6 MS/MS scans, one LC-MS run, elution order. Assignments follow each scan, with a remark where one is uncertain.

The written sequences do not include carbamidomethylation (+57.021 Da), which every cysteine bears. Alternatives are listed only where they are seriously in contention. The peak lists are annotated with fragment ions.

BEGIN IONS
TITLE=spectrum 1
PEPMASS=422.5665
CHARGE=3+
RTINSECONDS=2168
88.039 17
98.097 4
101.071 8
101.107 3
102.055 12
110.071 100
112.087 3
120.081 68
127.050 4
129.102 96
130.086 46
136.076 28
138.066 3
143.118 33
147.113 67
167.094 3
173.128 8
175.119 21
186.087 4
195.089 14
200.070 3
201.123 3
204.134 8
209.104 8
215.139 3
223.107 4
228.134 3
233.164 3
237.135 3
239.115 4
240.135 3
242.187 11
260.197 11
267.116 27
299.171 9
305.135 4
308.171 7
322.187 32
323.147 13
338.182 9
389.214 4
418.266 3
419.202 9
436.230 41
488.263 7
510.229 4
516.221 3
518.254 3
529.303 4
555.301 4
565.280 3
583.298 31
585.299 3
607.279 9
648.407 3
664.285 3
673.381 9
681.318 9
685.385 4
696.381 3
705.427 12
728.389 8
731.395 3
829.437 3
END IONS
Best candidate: no reliable match
Part of the spectrum fits: HGQLFIK (2+), giving y1 147.113, b2 195.089, y2 260.197, b3 323.147, b4 436.230, b5 583.298, y5 648.407, b6 696.381, y6 705.427

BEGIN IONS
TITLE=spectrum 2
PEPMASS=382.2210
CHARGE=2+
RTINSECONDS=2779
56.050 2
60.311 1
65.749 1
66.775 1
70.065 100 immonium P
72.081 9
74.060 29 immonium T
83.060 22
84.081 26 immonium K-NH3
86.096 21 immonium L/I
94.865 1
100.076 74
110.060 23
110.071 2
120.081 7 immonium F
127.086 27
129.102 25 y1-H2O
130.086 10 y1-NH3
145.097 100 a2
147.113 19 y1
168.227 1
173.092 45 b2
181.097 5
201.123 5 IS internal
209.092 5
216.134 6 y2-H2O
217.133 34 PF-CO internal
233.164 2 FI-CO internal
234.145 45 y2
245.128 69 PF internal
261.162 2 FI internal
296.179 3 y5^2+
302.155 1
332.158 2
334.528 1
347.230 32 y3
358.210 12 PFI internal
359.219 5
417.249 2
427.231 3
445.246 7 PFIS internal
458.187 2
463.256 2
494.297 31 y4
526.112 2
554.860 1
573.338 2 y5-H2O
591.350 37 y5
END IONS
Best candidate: ATPFISK, 90%
Explained intensity: 77%; Species: Helicobacter pylori; Stretches of unproven order: A1-T2

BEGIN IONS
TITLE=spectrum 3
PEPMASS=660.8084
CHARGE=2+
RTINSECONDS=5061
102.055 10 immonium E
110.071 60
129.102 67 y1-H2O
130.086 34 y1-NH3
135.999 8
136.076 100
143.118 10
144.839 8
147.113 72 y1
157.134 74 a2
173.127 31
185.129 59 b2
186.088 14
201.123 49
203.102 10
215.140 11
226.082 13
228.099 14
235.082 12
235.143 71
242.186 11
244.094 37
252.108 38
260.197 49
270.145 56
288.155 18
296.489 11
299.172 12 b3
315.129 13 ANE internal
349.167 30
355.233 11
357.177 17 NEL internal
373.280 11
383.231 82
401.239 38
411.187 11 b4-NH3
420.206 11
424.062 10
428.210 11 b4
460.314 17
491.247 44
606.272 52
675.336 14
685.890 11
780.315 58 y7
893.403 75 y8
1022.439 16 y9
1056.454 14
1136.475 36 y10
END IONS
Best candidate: LANELM[Oxidation]DAANDK, 85%
Explained intensity: 37%; Stretches of unproven order: L1-A2, M6-D11

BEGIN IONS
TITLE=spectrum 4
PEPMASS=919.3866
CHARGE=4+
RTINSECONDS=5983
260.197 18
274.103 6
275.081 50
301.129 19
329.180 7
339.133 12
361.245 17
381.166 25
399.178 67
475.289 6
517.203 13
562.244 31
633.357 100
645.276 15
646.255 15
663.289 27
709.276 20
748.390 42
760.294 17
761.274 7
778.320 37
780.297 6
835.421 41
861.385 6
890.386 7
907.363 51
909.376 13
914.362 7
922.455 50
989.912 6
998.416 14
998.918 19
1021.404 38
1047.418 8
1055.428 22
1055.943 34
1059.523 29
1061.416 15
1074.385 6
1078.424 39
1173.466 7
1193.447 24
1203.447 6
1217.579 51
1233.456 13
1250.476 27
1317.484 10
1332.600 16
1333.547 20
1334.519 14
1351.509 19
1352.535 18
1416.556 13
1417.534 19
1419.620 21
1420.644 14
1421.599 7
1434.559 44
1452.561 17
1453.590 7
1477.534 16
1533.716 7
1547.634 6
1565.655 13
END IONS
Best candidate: none found

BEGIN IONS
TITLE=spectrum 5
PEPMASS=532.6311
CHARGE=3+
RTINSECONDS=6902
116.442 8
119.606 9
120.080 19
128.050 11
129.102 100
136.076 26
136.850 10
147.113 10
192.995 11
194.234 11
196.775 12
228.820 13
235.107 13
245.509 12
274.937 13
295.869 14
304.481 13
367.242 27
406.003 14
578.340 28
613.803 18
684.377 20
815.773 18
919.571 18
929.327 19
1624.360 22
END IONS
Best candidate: no reliable match

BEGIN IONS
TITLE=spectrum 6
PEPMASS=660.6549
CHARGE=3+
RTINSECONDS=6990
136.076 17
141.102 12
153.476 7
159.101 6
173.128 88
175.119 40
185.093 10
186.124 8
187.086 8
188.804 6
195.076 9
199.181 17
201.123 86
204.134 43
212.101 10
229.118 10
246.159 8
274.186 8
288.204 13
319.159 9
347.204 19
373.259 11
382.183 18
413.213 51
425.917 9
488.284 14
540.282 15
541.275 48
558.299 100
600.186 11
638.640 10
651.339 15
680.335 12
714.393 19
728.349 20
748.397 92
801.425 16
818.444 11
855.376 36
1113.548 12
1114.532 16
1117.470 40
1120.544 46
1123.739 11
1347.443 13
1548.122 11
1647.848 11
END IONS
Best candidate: no reliable match

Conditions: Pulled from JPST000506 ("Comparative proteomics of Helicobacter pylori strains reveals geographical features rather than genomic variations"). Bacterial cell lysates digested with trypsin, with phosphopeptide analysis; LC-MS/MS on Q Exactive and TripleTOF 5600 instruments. Experimental condition: organism: Helicobacter pylori. Peptides were generated by digestion with trypsin.